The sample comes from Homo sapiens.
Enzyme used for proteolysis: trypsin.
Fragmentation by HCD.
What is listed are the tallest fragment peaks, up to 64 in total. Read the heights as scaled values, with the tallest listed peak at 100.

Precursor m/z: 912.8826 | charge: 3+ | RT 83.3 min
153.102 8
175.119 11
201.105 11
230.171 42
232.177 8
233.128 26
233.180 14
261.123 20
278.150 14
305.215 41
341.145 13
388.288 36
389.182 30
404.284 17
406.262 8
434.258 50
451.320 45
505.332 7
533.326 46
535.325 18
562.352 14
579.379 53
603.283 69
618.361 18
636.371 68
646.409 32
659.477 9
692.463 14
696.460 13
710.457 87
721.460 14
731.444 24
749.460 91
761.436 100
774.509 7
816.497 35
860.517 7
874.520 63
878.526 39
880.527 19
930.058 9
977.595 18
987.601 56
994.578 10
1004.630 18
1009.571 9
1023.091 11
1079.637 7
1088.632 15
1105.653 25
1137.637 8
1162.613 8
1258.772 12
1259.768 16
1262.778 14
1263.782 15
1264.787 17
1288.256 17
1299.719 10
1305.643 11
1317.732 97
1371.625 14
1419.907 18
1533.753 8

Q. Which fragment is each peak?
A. cleaved tag at 305.215, internal-PDQ at 341.145, a1 at 406.262, b1 at 434.258, y1 at 451.320, a2 at 505.332, b2 at 533.326, y2-NH3 at 562.352, y2 at 579.379, b3 at 646.409, internal-LLK[TMTpro] at 659.477, y3 at 692.463, b7^2+ at 710.457, b4 at 761.436, internal-DLLK[TMTpro] at 774.509, b9^2+ at 816.497, y5-H2O at 860.517, b5 at 874.520, y5 at 878.526, b10^2+ at 880.527, b11^2+ at 930.058, y6 at 977.595, b6 at 987.601, b12^2+ at 994.578, b13^2+ at 1023.091, b14^2+ at 1079.637, y7-NH3 at 1088.632, y7 at 1105.653, y9-H2O at 1299.719, y9 at 1317.732, b7 at 1419.907

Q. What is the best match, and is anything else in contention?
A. [TMTpro]-EVIDLLK[TMTpro]PDQVEGIQK[TMTpro]
Confidence: near certain

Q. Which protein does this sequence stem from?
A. Kinectin (KTN1, Q86UP2), residues 250 to 265.

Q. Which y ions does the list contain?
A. y1, y2, y3, y5, y6, y7 and y9.

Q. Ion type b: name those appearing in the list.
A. b1, b2, b3, b4, b5, b6, b7, b9, b10, b11, b12, b13 and b14.

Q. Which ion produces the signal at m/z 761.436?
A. It is b4 at m/z 761.436: the first 4 residues (EVID), charge 1+.